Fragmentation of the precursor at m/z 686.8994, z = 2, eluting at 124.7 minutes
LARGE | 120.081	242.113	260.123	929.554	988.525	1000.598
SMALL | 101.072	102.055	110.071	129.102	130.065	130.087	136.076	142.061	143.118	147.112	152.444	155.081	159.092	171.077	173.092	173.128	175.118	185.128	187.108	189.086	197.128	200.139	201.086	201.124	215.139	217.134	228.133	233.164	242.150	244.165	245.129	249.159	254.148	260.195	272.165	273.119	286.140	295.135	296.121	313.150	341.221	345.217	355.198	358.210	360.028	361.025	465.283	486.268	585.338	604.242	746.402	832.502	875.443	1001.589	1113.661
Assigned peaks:
101.072: imm. Q
120.081: imm. F
171.077: b2-H2O
175.118: y1
185.128: int. AI
189.086: b2
200.139: int. QV-CO
217.134: int. PF-CO
228.133: int. QV
242.113: b3-H2O
242.150: int. LQ
245.129: int. PF
260.123: b3
355.198: b4-H2O
358.210: int. PFL
465.283: y8^2
486.268: int. PFLQ
585.338: int. PFLQV
832.502: y7
929.554: y8
1000.598: y9
Proposed peptide: TSAIAPFLQVLGR
Chance of being right: 99%
Monoisotopic mass: 1371.7874 Da
Error: -2.3 ppm
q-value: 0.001
Residues whose order the peaks leave open: T1-S2, F7-G12

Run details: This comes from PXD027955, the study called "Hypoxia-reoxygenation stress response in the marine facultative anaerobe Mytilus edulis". Species sampled: Mytilus edulis. Sample details: material: digestive gland mitochondria; extract: phosphoprotein enrichment; treatment: normoxic control. Digestion: trypsin. The measurements were made on Q Exactive.